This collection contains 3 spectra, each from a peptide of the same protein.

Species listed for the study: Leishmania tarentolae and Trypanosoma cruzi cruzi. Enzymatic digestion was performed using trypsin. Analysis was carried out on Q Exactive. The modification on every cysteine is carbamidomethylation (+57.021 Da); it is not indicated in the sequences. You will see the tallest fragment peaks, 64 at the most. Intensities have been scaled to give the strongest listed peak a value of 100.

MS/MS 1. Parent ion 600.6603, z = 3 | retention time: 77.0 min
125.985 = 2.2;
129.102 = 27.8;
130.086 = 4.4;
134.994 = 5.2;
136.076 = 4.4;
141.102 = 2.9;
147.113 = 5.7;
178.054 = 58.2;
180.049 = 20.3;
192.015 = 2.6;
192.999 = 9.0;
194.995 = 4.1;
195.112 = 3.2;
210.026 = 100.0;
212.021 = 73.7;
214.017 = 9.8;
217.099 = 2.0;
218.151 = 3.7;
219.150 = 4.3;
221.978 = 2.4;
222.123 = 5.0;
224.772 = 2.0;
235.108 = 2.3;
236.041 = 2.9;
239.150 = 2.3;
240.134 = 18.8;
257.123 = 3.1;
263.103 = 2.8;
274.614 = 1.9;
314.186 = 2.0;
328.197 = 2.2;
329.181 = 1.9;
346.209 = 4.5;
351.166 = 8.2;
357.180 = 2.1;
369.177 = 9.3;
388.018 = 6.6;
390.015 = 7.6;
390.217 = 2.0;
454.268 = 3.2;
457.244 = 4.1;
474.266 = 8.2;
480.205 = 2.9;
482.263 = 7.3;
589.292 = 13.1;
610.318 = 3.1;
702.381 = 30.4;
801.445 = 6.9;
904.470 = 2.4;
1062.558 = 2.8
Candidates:
1. [Gln->pyro-Glu]-QKEIQKNFVLDQQAK, probability 99%
Labelled peaks: 147.11 -> y1 +K, 218.15 -> y2 +A, 346.21 -> y3 +Q, 474.27 -> y4 +Q, 589.29 -> y5 +D, 702.38 -> y6 +L, 801.45 -> y7 +V, 1062.56 -> y9 +NF, 240.13 -> b2 +[Gln->pyro-Glu]-QK, 369.18 -> b3 +E, 482.26 -> b4 +I, 610.32 -> b5 +Q, 129.10 -> y1-H2O, 130.09 -> y1-NH3, 328.20 -> y3-H2O, 329.18 -> y3-NH3, 457.24 -> y4-NH3, 222.12 -> b2-H2O, 351.17 -> b3-H2O, 454.27 -> a4, 357.18 -> int LDQ

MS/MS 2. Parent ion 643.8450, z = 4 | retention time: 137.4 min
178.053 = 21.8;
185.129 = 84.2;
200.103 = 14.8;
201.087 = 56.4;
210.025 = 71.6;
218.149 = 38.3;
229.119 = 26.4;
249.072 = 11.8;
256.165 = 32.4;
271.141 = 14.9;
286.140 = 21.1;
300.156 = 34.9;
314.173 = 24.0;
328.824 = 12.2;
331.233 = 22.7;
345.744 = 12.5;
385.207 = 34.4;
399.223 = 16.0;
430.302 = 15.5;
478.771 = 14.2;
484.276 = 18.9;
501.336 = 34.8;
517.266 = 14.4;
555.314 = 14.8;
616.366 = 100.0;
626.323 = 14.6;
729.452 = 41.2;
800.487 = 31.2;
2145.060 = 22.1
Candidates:
1. ALAEVAQAELMKATSEEALDAVLAK, probability 99%
Labelled peaks: 218.15 -> y2 +AK, 331.23 -> y3 +L, 430.30 -> y4 +V, 501.34 -> y5 +A, 616.37 -> y6 +D, 729.45 -> y7 +L, 800.49 -> y8 +A, 185.13 -> b2 +AL, 256.17 -> b3 +A, 385.21 -> b4 +E, 484.28 -> b5 +V, 555.31 -> b6 +A, 200.10 -> int AQ, 201.09 -> int AE, 229.12 -> int EV, 271.14 -> int AQA, 286.14 -> int DAV, 300.16 -> int AEV, 314.17 -> int LAE, 399.22 -> int LDAV

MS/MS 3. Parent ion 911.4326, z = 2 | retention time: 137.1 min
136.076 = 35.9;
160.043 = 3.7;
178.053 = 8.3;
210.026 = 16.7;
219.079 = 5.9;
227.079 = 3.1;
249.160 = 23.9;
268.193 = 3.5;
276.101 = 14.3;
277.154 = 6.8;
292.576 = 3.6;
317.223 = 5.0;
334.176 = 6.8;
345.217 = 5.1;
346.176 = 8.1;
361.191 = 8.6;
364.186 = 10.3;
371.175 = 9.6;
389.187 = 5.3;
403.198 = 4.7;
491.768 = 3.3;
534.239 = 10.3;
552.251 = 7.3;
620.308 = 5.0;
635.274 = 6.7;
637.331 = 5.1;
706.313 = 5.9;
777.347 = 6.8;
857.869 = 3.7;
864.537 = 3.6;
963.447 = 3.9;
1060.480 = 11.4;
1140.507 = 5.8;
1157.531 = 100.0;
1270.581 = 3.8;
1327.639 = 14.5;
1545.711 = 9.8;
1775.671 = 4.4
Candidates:
1. YISMGLPPWAAWCNR, probability 99%
Labelled peaks: 635.27 -> y4, 706.31 -> y5 +A, 777.35 -> y6 +A, 1060.48 -> y8 +PW, 1157.53 -> y9 +P, 1327.64 -> y11 +GL, 1545.71 -> y13 +SM, 277.15 -> b2 +YI, 364.19 -> b3 +S, 552.25 -> b5 +MG, 1140.51 -> y9-NH3, 346.18 -> b3-H2O, 534.24 -> b5-H2O, 249.16 -> a2, 219.08 -> int SM, 276.10 -> int SMG, 389.19 -> int ISMG, 136.08 -> imm Y

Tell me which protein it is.
39S ribosomal protein L28, mitochondrial (LtaPh_3027400, A0A640KN30, Leishmania tarentolae).

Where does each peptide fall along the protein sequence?
YISMGLPPWAAWCNR (34-48), QKEIQKNFVLDQQAK (164-178), ALAEVAQAELMKATSEEALDAVLAK (179-203).

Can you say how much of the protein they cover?
The peptides cover 55 of the 234 residues, i.e. 24%.